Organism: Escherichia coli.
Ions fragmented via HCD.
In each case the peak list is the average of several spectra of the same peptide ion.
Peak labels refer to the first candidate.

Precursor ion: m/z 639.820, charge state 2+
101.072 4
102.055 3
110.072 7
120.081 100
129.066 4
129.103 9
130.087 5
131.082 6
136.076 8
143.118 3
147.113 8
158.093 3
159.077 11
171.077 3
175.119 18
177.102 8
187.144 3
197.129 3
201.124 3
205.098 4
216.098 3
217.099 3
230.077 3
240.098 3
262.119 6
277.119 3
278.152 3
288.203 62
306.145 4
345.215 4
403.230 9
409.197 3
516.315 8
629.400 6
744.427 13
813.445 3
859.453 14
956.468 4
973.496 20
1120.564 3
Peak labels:
- y1, 175.119
- y2, 288.203
- y3, 403.230
- y4, 516.315
- y5, 629.400
- y6, 744.427
- y7, 859.453
- y8, 973.496
- y9, 1120.564
- b2, 159.077
- b3, 306.145
- y1-NH3, 158.093
- y8-NH3, 956.468
- a2, 131.082
- a3, 278.152
- int GF-CO, 177.102
- int GF, 205.098
- int ND, 230.077
- int FN, 262.119
- imm F, 120.081
Best match: TGFNDS[Formyl]LLDIR
Confidence in the match: 99%
PTMs: formylation on S6; Elemental formula: C55H87N15O20; Intensity explained: 78%; Source protein: D-tagatose-1,6-bisphosphate aldolase subunit GatZ (gatZ, P0C8J8)